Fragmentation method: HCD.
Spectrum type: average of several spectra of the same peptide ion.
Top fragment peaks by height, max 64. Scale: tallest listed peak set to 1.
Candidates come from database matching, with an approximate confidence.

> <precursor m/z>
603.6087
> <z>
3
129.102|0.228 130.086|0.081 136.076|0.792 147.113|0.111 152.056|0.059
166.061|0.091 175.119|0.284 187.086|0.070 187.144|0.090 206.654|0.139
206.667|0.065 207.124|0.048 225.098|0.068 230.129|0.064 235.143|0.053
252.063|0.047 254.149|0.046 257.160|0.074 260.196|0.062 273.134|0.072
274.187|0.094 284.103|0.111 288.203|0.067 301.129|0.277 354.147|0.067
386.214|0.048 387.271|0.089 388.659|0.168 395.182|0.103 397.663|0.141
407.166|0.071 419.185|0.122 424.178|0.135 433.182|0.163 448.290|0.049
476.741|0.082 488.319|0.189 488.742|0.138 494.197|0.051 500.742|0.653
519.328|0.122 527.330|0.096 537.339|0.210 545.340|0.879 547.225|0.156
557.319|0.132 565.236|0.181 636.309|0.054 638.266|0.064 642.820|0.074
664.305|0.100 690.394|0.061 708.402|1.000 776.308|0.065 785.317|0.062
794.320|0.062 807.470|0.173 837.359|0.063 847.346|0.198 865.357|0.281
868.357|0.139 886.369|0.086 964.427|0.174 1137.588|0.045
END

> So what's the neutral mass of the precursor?
From (m/z − 1.00728) × 3 we get 1807.804 Da.

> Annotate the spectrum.
136.076 → immonium Y
175.119 → y1
865.357 → b8
301.129 → b2
847.346 → b8-H2O
488.319 → y4
565.236 → internal PHGDSA
964.427 → b9
388.659 → b7-H2O++
433.182 → b8++
397.663 → b7++
424.178 → b8-H2O++
274.187 → y2
387.271 → y3
257.160 → y2-NH3
273.134 → a2
407.166 → internal PHGD
354.147 → b6++
776.308 → b7-H2O
837.359 → a8
794.320 → b7
494.197 → internal PHGDS

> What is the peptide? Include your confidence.
YHPHGDSAVY[Phospho]NTIVR (95%)

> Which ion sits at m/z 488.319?
The peak at m/z 488.319 is assigned to y4, which represents the last 4 residues (TIVR), charge 1+.

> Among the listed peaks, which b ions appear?
b2, b6, b7, b8 and b9.

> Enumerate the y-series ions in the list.
y1, y2, y3 and y4.